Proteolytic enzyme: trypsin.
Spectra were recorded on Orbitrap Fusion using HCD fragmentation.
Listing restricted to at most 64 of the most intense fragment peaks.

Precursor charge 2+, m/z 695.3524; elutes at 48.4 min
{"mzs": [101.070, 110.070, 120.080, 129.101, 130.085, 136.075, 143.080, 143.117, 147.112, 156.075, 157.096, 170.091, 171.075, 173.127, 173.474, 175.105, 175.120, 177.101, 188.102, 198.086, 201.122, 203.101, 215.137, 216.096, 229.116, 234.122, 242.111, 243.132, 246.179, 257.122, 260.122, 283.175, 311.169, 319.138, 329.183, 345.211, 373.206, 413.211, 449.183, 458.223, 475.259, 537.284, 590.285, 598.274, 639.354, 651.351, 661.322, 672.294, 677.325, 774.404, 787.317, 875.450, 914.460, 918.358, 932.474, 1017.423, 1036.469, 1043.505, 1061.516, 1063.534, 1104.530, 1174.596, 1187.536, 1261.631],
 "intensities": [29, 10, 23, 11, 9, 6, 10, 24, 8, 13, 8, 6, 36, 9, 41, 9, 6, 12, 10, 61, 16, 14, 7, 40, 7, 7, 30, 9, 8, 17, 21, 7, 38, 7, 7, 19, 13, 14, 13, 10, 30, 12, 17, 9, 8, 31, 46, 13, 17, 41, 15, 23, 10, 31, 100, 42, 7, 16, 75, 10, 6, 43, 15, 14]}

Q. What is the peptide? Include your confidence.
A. [Carbamidomethyl]-ASLEGTLADTQAR [good, 85%] or another sequence or form [speculative, 15%]

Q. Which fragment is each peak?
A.
a1: 101.07
int. SL-CO: 173.13
y1: 175.12
a2: 188.10
b2-H2O: 198.09
int. SL: 201.12
int. TL: 215.14
b2: 216.10
int. LE: 243.13
b3-H2O: 311.17
b3: 329.18
b4: 458.22
y4: 475.26
y5: 590.29
b6-H2O: 598.27
y6: 661.32
y7: 774.40
y8: 875.45
y9-H2O: 914.46
y9: 932.47
y10-H2O: 1043.51
y10: 1061.52
y11: 1174.60
y12: 1261.63